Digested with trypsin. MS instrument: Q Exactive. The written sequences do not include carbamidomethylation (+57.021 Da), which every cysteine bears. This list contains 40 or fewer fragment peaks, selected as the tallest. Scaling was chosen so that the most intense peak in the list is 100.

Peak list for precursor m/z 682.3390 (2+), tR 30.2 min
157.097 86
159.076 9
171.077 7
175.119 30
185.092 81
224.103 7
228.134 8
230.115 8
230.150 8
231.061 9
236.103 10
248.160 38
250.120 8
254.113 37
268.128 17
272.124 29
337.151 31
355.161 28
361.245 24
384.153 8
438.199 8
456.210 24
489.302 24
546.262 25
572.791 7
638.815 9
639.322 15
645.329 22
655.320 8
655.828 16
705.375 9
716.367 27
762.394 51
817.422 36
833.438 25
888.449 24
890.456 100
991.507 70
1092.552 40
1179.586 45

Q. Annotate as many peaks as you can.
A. 248.160 y2+, 361.245 y3+, 489.302 y5+, 705.375 y7+, 762.394 y8+, 833.438 y9+, 890.456 y10+, 991.507 y11+, 1092.552 y12+, 1179.586 y13+, 638.815 y14++, 185.092 b2+, 272.124 b3+, 230.150 y2-H2O+, 254.113 b3-H2O+, 355.161 b4-H2O+, 456.210 b5-H2O+, 157.097 a2+, 159.076 int(TG), 230.115 int(TGA)

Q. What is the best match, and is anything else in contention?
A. SPSTTGAGSEGALTK
Match confidence: very high

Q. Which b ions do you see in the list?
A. b2 and b3.

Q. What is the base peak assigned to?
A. m/z 890.456 corresponds to y10+, i.e. the last 10 residues (GAGSEGALTK), charge 1+.

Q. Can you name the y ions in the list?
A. y2, y3, y5, y7, y8, y9, y10, y11, y12, y13 and y14.